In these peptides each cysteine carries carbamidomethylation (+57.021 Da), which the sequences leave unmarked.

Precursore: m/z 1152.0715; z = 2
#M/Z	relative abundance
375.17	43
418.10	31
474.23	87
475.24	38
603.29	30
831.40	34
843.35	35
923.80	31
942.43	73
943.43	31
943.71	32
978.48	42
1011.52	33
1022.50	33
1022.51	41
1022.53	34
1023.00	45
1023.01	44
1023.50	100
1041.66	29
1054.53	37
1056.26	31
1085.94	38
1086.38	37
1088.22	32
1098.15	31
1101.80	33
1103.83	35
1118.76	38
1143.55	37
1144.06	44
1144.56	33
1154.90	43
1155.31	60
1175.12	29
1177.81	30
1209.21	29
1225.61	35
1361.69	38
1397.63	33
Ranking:
* SATPLEDEVAQAIFDLEVNNK | 90%
Modifications: none
Monoisotopic mass: 2302.1329 Da
Mass error: -1.9 ppm
Matched intensity: 29%
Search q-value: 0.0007
Neutral mass: 2302.128 Da
Order not shown by the fragments: S1-T3, P4-E8, A10-I13, D15-L16, N19-K21
Matched peaks:
- y3, 375.17
- y4, 474.23
- y5, 603.29
- y7, 831.40
- y8, 978.48
- y12, 1361.69
- y18++, 1023.00
- b8, 843.35
- b9, 942.43
- b9 13C, 943.43

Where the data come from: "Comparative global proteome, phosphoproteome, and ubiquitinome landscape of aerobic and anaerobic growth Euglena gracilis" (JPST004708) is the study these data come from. Species sampled: Euglena gracilis. Recorded for this sample: strain: NIES-48; material: cells; treatment: anaerobic (sealed, dark, no shaking, 2 days); medium: nitrogen-free modified Cramer-Myers medium pH 3.5; extract: K-epsilon-GG ubiquitin remnant peptide enrichment; method: timsTOF HT, 60 min gradient, DDA. Digestion protease: trypsin. The fragment scans are low resolution (about ±0.5 m/z).